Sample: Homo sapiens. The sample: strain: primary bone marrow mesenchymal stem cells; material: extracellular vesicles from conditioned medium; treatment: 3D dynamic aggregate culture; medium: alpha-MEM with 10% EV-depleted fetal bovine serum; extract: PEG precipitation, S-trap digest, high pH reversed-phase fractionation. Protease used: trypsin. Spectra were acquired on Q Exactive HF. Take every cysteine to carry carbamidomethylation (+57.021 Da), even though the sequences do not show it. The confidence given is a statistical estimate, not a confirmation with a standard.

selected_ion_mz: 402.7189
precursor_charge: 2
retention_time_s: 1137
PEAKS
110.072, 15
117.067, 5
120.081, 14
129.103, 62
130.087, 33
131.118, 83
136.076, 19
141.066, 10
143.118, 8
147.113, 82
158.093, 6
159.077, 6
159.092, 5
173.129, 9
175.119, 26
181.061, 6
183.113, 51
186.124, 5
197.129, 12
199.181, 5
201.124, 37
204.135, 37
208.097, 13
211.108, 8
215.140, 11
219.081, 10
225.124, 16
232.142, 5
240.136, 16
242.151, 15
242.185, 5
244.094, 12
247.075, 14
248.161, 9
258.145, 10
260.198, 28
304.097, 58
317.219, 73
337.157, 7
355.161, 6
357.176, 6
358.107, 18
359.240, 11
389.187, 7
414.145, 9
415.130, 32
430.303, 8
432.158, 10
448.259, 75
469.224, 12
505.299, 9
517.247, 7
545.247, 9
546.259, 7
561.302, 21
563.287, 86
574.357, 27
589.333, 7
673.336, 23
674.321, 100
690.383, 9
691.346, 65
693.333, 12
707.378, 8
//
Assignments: 674.321 -> y(6)-NH3, 563.287 -> y(5), 147.113 -> y(1), 448.259 -> y(4), 317.219 -> y(3), 691.346 -> y(6), 129.103 -> y(1)-H2O, 304.097 -> DMG internal, 130.087 -> y(1)-NH3, 260.198 -> y(2), 673.336 -> y(6)-H2O, 225.124 -> b(2)-NH3, 242.151 -> b(2), 247.075 -> DM internal, 244.094 -> QD internal, 219.081 -> DM-CO internal, 432.158 -> QDMG internal, 546.259 -> y(5)-NH3, 357.176 -> b(3), 242.185 -> y(2)-H2O
Sequence: LQDMGLK
Estimated probability: 99%
Lower-ranked matches: none found
Modified residues: none
Precursor mass error: +2.6 ppm
Share of listed intensity explained: 54%
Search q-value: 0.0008
From protein: Alpha-2-macroglobulin (A2M, Q7SIH1)
Protein positions: 672-678
Taxon: Bos taurus